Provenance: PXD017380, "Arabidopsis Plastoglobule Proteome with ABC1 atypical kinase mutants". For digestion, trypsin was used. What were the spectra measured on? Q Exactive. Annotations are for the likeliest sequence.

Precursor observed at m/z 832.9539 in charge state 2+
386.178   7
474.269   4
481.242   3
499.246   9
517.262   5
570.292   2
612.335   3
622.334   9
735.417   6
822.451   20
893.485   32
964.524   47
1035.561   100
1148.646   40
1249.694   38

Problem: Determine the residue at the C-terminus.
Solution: Arginine, R.

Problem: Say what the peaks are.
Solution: y10 1035.561, y9 964.524, y11 1148.646, y12 1249.694, y8 893.485, y7 822.451, y5 622.334, y6 735.417, b5 517.262, b6-H2O 612.335

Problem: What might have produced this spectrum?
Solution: ISSQTIAAASLGQVYR
ID confidence: very strong

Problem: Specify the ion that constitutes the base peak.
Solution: m/z: 1035.561 | Ion: y10 | Description: the last 10 residues (AAASLGQVYR), charge 1+